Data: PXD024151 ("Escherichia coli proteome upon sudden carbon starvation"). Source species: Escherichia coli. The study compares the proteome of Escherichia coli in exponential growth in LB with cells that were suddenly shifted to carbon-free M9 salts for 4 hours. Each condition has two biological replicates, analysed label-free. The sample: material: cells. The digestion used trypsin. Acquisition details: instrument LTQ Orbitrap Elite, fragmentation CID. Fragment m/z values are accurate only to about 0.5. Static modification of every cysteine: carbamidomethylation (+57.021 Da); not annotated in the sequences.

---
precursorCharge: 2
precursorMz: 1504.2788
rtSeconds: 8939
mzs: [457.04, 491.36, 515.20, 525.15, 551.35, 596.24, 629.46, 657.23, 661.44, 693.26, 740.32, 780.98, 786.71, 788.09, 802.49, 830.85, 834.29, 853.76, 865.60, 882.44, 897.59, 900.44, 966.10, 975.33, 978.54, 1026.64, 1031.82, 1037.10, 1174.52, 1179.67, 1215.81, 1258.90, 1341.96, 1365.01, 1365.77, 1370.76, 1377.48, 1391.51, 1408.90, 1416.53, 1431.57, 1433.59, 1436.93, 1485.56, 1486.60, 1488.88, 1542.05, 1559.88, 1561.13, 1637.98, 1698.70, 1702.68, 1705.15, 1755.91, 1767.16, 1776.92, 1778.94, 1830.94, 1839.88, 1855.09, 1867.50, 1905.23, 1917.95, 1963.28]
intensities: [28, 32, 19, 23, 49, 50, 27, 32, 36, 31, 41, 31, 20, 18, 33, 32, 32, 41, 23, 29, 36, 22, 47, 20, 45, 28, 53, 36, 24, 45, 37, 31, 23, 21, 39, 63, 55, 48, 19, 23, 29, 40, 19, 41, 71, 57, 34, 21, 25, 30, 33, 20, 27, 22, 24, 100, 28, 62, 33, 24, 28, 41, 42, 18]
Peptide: (pyro)-QLAPWSPQPDKAEQAAQSLLDQYAQLK (high, 90%)
Monoisotopic mass: 3006.5087 Da
Mass error: +11.4 ppm
Intensity explained: 18%
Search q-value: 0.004
Protein match: Vitamin B12-binding protein (btuF, Q8X8Z0)
Protein's organism: Escherichia coli
Observed mass: 3006.543 Da
Residues whose order the peaks leave open: Q1-D10, Q14-A15, A16-L19, D21-K27
Explained peaks: 865.60 [y7] | 978.54 [y8] | 1377.48 [y12] | 853.76 [y15(2+)] | 1776.92 [y16] | 1905.23 [y17] | 1431.57 [b13] | 551.35 [a5] | 1559.88 [b14 or y14-NH3]